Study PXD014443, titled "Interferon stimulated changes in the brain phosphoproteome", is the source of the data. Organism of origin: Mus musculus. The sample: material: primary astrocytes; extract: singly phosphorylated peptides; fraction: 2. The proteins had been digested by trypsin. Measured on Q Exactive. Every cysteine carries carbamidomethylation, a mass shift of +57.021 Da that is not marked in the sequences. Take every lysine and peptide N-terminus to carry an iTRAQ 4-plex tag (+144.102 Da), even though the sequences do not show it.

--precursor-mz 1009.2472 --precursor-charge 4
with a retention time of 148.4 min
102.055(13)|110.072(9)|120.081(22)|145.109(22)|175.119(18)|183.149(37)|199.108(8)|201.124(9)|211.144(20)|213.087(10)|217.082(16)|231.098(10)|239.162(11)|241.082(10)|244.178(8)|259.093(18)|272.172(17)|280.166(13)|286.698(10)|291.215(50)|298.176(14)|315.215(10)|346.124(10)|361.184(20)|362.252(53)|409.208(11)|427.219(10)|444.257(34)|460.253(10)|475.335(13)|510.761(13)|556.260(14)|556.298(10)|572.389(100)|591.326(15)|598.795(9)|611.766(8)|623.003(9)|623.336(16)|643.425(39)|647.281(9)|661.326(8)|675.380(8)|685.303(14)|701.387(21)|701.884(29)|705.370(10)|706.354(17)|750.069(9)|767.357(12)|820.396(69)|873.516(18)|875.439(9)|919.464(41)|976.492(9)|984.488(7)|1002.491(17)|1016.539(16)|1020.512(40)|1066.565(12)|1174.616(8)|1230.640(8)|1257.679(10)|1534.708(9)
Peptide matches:
1) VAEFN[Deamidated]NVT[Phospho]PLSEEEVTSVKDMSPSAETEAPLAK via the M+1 peak: low, 60%
2) VAEFNN[Deamidated]VT[Phospho]PLSEEEVTSVKDMSPSAETEAPLAK via the M+1 peak: very low, 30%
Source protein: Microtubule-associated protein 4 (Map4, P27546)
Location: 496-528
Taxon: Mus musculus
Assigned peaks for the first candidate: y1 +K at 291.22, y2 +A at 362.25, y3 +L at 475.34, y4 +P at 572.39, y4^2 at 286.70, y5 +A at 643.43, y7 +TE at 873.52, y11 at 1257.68, b1 +V at 244.18, b2 +A at 315.22, b3 +E at 444.26, b4 +F at 591.33, b5 +N[Deamidated] at 706.35, b6 +N at 820.40, b7 +V at 919.46, y18-H2O^2 at 1066.57, internal-PL-CO at 183.15, internal-LS at 201.12, internal-PL at 211.14, internal-ET-H2O at 213.09, internal-SE at 217.08, internal-ET at 231.10, internal-EE-H2O at 241.08, internal-EE at 259.09, internal-PLS-H2O at 280.17, internal-PLS at 298.18, internal-SEE at 346.12, internal-PLSE at 427.22, internal-PLSEE at 556.26, internal-PLSEEE at 685.30, imm(E) at 102.06, imm(F) at 120.08, intact tag at 145.11